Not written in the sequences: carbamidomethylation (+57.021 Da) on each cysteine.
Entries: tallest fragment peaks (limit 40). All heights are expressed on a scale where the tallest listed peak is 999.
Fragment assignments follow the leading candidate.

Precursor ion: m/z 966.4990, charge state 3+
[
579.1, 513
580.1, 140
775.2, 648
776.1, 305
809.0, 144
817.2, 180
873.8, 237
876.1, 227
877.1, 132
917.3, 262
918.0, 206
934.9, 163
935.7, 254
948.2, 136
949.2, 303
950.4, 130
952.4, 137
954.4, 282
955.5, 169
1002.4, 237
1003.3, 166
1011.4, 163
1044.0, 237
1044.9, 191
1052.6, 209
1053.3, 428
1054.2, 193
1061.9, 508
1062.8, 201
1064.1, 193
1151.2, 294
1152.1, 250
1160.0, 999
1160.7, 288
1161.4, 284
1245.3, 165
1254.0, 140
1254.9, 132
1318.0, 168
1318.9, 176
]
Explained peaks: y5+ 579.1, y7+ +PV 775.2, y8+ +T 876.1, y10+ +ST 1064.1, y11+ +S 1151.2, b14++ 817.2, b15++ +L 873.8, b18++ +SST 1011.4, b19++ +T 1061.9, b21++ +PV 1160.0, b23++ +ST 1254.0, b24++ +K 1318.0, b10-NH3+ 1161.4, b18-H2O++ 1002.4, b16++ or b8-H2O+ 917.3, b19-H2O++ or b19-NH3++ 1053.3, y5+ 13C 580.1, y7+ 13C 776.1, y8+ 13C 877.1, y11+ 13C 1152.1
Plausible peptides:
- IDHLQSQINELQTLLSSTTPVSTKDE, probability 0.90
Theoretical neutral mass: 2896.4666 Da
Precursor error: +3.0 ppm
Explained intensity: 62%
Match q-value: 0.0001
Observed mass: 2896.475 Da
Order not fixed by the main ion series: I1-L14, S17-T18, P20-V21, S22-T23, D25-E26

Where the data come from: Proteolysis was carried out with trypsin. These are CID spectra. Expect fragment mass errors of up to 0.5 m/z.